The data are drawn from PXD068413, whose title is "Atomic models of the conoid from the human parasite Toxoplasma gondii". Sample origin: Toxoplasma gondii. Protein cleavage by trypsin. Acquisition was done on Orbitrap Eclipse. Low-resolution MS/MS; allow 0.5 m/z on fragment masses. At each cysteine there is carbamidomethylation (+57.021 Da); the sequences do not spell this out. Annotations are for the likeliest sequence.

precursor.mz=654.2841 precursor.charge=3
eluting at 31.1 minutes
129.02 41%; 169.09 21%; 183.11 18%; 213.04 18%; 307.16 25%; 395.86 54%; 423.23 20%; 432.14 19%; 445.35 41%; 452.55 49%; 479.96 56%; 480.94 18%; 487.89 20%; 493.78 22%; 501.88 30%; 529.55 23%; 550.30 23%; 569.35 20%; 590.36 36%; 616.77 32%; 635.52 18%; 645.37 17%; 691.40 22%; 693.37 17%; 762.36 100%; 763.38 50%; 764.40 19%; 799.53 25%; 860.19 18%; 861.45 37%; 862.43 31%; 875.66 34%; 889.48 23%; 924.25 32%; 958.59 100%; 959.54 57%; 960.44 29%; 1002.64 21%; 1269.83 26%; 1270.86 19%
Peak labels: 169.09 b2-NH3+; 307.16 y2+; 501.88 b11++; 550.30 y9-H2O++; 569.35 y4+; 635.52 y11-H2O++; 799.53 y6+; 1002.64 b11+
Call: ANSEGSQVAASCTEYVCK, low, 60%